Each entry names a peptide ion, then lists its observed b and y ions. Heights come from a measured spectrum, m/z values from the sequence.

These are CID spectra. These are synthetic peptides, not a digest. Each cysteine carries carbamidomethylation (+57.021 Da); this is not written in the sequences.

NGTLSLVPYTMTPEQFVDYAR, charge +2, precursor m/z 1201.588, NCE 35
409.219|2.0 y3
473.235|0.9 b5
524.246|6.1 y4
586.320|4.8 b6
623.315|7.0 y5
685.388|27.1 b7
770.383|3.4 y6
782.441|4.7 b8
859.398|4.0 y14++
898.442|5.0 y7
945.504|3.0 b9
1027.484|2.4 y8
1046.552|5.9 b10
1116.056|0.8 y19++
1124.537|32.5 y9
1177.592|7.7 b11
1225.585|18.3 y10
1278.640|3.5 b12
1356.625|5.7 y11
1457.673|7.1 y12
1632.794|0.6 b15
1717.789|100.0 y14
1816.857|7.9 y15
1878.931|2.1 b17

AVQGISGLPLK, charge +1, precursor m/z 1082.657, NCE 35
356.193|6.3 b4
357.250|54.2 y3
469.277|14.8 b5
470.334|15.3 y4
527.355|33.2 y5
556.309|17.6 b6
613.330|42.2 b7
614.387|77.7 y6
726.414|100.0 b8
727.471|13.7 y7
784.493|48.9 y8
823.467|11.0 b9
912.551|19.7 y9
936.551|20.1 b10
1011.620|3.6 y10

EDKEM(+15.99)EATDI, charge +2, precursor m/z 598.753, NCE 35
245.077|3.3 b2
247.129|83.4 y2
325.129|2.2 b5++
348.177|41.0 y3
373.172|15.2 b3
419.214|24.3 y4
425.168|5.2 b7++
502.214|18.0 b4
533.206|100.0 b9++
534.232|9.3 y9++
548.256|40.0 y5
649.250|15.2 b5
695.292|13.3 y6
778.292|19.0 b6
824.334|10.8 y7
849.329|32.8 b7
950.377|59.0 b8
952.429|13.7 y8
1065.404|23.6 b9
1067.456|2.5 y9

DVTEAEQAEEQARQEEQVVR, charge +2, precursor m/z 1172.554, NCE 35
373.256|0.5 y3
445.193|0.2 b4
501.314|11.1 y4
516.230|0.6 b5
621.831|6.0 y10++
630.357|11.1 y5
645.273|1.2 b6
686.352|7.7 y11++
729.329|0.2 b13++
750.874|1.3 y12++
759.400|4.2 y6
773.331|0.6 b7
786.392|2.9 y13++
793.358|0.3 b14++
844.368|2.9 b8
850.422|11.7 y14++
887.458|8.1 y7
914.943|2.8 y15++
922.401|0.3 b16++
950.461|27.3 y16++
973.411|1.4 b9
986.430|0.7 b17++
1014.983|2.5 y17++
1035.964|0.8 b18++
1043.559|1.2 y8
1065.506|4.3 y18++
1085.498|0.9 b19++
1102.453|1.0 b10
1115.041|100.0 y19++
1230.512|0.5 b11
1242.655|5.3 y10
1301.549|1.2 b12
1371.698|4.0 y11
1457.650|5.5 b13
1500.740|0.8 y12
1571.777|0.5 y13
1585.709|2.5 b14
1699.836|0.1 y14
1714.751|9.9 b15
1828.878|0.2 y15
1843.794|10.7 b16
1899.916|0.1 y16
1971.853|1.2 b17

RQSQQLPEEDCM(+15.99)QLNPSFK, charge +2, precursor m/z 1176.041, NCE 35
372.199|1.0 b3
381.213|2.4 y3
478.266|50.2 y4
500.258|6.1 b4
592.309|18.1 y5
606.286|0.2 b10++
628.276|21.1 y10++
628.316|21.1 b5
686.302|0.1 b11++
705.393|6.4 y6
741.400|82.8 b6
757.319|1.1 y12++
759.819|1.4 b12++
823.849|1.1 b13++
833.452|4.6 y7
838.453|5.2 b7
862.387|1.1 y14++
880.391|4.2 b14++
926.416|1.2 y15++
937.412|4.4 b15++
967.496|28.2 b8
980.487|4.4 y8
985.938|3.2 b16++
990.445|0.6 y16++
1029.454|4.9 b17++
1096.538|36.6 b9
1102.989|5.6 b18++
1140.518|46.4 y9
1211.565|100.0 b10
1255.545|12.9 y10
1371.596|6.5 b11
1384.587|10.9 y11
1513.630|1.8 y12
1518.631|6.1 b12
1610.682|32.6 y13
1646.690|4.6 b13
1723.767|4.7 y14
1759.774|23.9 b14
1851.825|1.6 y15
1873.817|46.9 b15
1970.870|0.5 b16

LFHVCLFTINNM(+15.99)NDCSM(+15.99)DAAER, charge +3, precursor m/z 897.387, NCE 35
261.160|2.2 b2
304.162|15.8 y2
329.163|2.9 b5++
354.653|4.0 y6++
375.199|35.6 y3
385.705|3.0 b6++
398.169|7.3 y7++
398.219|7.3 b3
446.236|26.3 y4
459.239|1.5 b7++
478.184|4.5 y8++
497.287|13.2 b4
509.763|6.5 b8++
561.263|33.0 y5
566.305|11.1 b9++
592.719|7.8 y10++
623.326|7.0 b10++
657.318|23.0 b5
666.237|27.0 y11++
680.348|12.8 b11++
708.298|21.5 y6
723.258|41.2 y12++
753.865|54.0 b12++
770.402|23.1 b6
780.280|100.0 y13++
795.330|55.7 y7
810.887|32.4 b13++
836.822|43.4 y14++
917.470|53.2 b7
948.416|13.8 b15++
955.361|47.5 y8
960.880|23.3 y16++
991.932|8.7 b16++
1017.422|9.1 y17++
1018.518|43.1 b8
1065.449|22.7 b17++
1070.388|43.4 y9
1097.437|15.4 y18++
1131.602|60.6 b9
1158.481|45.0 b19++
1184.431|58.6 y10
1194.000|33.7 b20++
1215.501|8.9 y20++
1245.645|46.1 b10
1258.521|42.4 b21++
1289.035|4.0 y21++
1331.466|13.4 y11
1359.688|14.8 b11
1445.509|10.3 y12
1506.723|4.6 b12
1559.552|15.7 y13
1735.793|2.5 b14
1773.684|0.8 y15

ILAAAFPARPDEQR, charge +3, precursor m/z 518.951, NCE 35
152.092|0.1 y2++
175.119|0.6 y1
227.175|100.0 b2
274.127|0.2 y4++
298.213|25.6 b3
303.178|5.3 y2
322.654|0.4 y5++
369.250|17.9 b4
400.704|1.9 y6++
432.220|3.9 y3
436.223|1.4 y7++
440.287|25.9 b5
504.803|1.7 b10++
558.283|72.4 y9++
562.317|1.3 b11++
587.355|13.2 b6
593.802|75.8 y10++
626.838|4.9 b12++
629.320|80.3 y11++
644.300|2.0 y5
690.867|0.5 b13++
721.381|47.0 y13++
755.445|0.6 b8
800.401|0.4 y6
911.546|0.1 b9
968.491|0.1 y8
1008.599|0.1 b10

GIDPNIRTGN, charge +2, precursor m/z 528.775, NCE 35
171.113|9.5 b2
190.082|1.1 y2
280.661|0.1 y5++
286.140|23.6 b3
291.130|6.0 y3
337.683|1.5 y6++
383.193|1.1 b4
386.209|87.3 y7++
434.238|2.7 b8++
443.723|100.0 y8++
447.231|21.9 y4
462.749|3.6 b9++
497.235|3.3 b5
500.265|1.6 y9++
560.315|4.5 y5
610.320|14.5 b6
674.358|3.4 y6
766.421|8.9 b7
771.411|59.2 y7
867.468|3.5 b8
886.438|29.2 y8
924.490|4.5 b9

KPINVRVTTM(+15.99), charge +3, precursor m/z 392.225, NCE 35
166.053|22.2 y1
170.123|0.1 b3++
226.155|0.4 b2
227.145|0.2 b4++
267.101|8.2 y2
276.679|0.2 b5++
339.239|0.1 b3
354.729|6.8 b6++
361.697|0.2 y6++
368.149|1.8 y3
404.264|5.6 b7++
418.718|0.1 y7++
453.282|0.9 b4
454.787|24.4 b8++
467.217|1.3 y4
475.260|0.7 y8++
505.311|100.0 b9++
523.787|4.2 y9++
552.350|0.2 b5
623.318|0.9 y5
708.452|0.1 b6
722.387|0.1 y6
836.429|0.1 y7
908.568|0.1 b8

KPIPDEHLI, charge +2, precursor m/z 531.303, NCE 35
226.155|3.1 b2
245.186|6.3 y2
256.147|0.1 y4++
276.163|0.7 b5++
339.239|11.1 b3
362.187|1.4 y6++
382.245|2.9 y3
409.214|39.6 b7++
418.729|2.7 y7++
436.292|0.8 b4
465.756|100.0 b8++
467.256|6.6 y8++
511.287|14.8 y4
551.319|17.7 b5
626.314|0.5 y5
680.361|3.3 b6
723.367|28.8 y6
817.420|23.4 b7
836.451|5.0 y7
930.504|1.8 b8
933.504|10.1 y8

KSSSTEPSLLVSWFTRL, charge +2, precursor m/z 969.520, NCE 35
288.203|0.3 y2
303.166|0.5 b3
389.251|2.0 y3
390.198|0.9 b4
459.232|0.5 b9++
491.246|1.4 b5
511.295|0.5 y8++
536.319|5.4 y4
565.309|0.5 b11++
611.353|1.2 y10++
620.289|11.9 b6
659.880|1.8 y11++
701.864|1.4 b13++
717.341|1.4 b7
722.398|7.8 y5
724.401|2.7 y12++
775.398|1.8 b14++
804.373|5.3 b8
809.430|28.2 y6
818.441|0.8 y14++
861.957|0.9 y15++
903.973|20.4 b16++
905.473|10.5 y16++
908.499|18.2 y7
917.457|5.8 b9
1021.583|14.8 y8
1030.542|6.2 b10
1129.610|10.5 b11
1134.667|30.8 y9
1216.642|2.2 b12
1221.699|5.0 y10
1318.752|100.0 y11
1402.721|3.2 b13
1447.794|10.6 y12
1548.842|5.0 y13
1549.790|3.4 b14
1635.874|3.1 y14
1650.837|0.7 b15
1722.906|4.3 y15
1806.938|0.1 b16
1809.938|5.0 y16

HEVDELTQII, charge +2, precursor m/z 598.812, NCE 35
245.186|4.8 y2
267.109|0.3 b2
362.169|0.1 b6++
366.177|0.6 b3
373.245|1.4 y3
412.693|3.0 b7++
474.292|3.4 y4
476.722|11.5 b8++
481.204|0.9 b4
533.264|100.0 b9++
587.376|1.5 y5
610.247|0.6 b5
716.419|0.1 y6
723.331|5.7 b6
824.378|4.0 b7
831.446|0.6 y7
952.437|22.0 b8
1065.521|3.2 b9